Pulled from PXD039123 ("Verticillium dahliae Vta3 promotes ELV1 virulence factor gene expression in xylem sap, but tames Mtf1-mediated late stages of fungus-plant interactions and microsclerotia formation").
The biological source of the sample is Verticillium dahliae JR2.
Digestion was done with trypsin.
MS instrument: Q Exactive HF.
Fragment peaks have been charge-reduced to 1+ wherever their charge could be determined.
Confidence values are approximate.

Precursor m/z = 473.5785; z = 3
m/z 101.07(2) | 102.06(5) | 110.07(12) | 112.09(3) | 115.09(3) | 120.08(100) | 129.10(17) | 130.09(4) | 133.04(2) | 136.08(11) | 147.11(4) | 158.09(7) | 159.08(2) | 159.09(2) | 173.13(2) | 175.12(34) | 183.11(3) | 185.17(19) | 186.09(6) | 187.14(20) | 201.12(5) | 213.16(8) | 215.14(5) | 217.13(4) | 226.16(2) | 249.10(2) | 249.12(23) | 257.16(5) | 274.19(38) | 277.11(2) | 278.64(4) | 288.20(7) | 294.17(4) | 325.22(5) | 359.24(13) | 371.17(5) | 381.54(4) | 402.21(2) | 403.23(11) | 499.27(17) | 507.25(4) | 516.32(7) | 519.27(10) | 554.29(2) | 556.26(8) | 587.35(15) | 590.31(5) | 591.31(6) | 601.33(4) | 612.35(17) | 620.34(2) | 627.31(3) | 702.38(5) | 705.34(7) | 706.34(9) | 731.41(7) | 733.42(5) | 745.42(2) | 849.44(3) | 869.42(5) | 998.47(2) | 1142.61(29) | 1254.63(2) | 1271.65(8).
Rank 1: FEHRFDALEVR (0.99)
Modified residues: none | Calculated mass: 1417.7102 Da | Mass error: +2.4 ppm | Explained intensity: 55% | Protein's organism: Verticillium dahliae
Peak identities: 120.08 is F immonium, 274.19 is y2, 175.12 is y1, 1142.61 is y9, 249.12 is a2, 587.35 is y5, 110.07 is H immonium, 403.23 is y3, 556.26 is int. HRFD, 1271.65 is y10, 516.32 is y4, 158.09 is y1-NH3, 702.38 is y6, 257.16 is y2-NH3, 102.06 is E immonium, 294.17 is int. HR, 381.54 is y9^3, 112.09 is R-NH3 immonium, 849.44 is y7, 1254.63 is y10-NH3, 277.11 is b2